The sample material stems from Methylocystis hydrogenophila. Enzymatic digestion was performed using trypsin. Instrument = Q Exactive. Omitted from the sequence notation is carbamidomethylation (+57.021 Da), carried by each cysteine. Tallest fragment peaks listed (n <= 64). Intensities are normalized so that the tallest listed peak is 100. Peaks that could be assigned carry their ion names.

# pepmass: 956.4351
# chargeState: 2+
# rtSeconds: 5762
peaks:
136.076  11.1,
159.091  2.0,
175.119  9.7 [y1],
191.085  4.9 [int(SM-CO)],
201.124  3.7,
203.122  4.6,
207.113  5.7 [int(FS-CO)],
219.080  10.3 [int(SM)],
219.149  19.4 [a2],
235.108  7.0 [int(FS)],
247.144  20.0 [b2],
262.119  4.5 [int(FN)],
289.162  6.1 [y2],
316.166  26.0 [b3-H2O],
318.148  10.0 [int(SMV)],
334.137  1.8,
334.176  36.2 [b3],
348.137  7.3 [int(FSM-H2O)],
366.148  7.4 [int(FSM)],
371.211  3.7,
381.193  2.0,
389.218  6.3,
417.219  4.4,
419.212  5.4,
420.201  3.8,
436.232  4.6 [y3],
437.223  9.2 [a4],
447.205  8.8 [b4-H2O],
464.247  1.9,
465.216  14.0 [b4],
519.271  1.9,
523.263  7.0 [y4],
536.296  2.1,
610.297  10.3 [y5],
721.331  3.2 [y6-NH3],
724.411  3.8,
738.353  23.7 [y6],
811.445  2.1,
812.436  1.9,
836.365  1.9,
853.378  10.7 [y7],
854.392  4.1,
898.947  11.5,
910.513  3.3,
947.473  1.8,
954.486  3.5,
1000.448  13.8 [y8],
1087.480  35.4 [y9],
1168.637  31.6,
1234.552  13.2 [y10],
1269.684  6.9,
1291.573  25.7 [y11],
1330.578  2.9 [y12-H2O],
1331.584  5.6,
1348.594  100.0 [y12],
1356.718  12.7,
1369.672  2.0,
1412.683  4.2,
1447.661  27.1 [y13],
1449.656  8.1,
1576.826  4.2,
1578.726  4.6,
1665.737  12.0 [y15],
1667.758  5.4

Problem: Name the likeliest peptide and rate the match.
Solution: VFSMVGGFSFDQSSFNR - 0.99

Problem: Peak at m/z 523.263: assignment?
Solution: What appears at m/z 523.263 is y4, namely the last 4 residues (SFNR), charge 1+.